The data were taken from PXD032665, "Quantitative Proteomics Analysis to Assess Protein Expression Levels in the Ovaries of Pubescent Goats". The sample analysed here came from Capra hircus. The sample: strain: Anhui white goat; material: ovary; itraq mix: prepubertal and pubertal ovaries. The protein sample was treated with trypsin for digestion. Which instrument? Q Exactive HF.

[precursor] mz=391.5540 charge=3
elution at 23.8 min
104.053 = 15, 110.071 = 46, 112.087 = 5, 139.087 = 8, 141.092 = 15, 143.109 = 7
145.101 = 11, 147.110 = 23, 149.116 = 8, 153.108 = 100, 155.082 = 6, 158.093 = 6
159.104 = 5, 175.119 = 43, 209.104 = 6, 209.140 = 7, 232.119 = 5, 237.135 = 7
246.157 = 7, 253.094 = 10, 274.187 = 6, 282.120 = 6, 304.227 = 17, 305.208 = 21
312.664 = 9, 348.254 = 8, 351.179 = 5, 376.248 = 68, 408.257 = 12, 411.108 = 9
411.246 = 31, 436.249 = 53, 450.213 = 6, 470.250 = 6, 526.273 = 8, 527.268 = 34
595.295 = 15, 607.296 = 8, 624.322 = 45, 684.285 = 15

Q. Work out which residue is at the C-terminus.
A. Arginine, R.

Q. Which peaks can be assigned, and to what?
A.
175.119 → y1 +R
246.157 → y2 +A
470.250 → y4 +SH
527.268 → y5 +G
624.322 → y6 +P
312.664 → y6++
158.093 → y1-NH3
607.296 → y6-NH3
408.257 → a1
282.120 → int. GSH
450.213 → int. PGSHA
104.053 → immonium M
110.071 → immonium H
112.087 → immonium R-NH3

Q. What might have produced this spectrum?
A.
#1 (itraq8)-MLPGSHAR	0.99

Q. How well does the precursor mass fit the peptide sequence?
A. Taking 391.5552 as the calculated m/z, the error equals -3.1 ppm.

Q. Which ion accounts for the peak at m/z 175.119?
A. The peak at m/z 175.119 is y1: the last residue (R), charge 1+.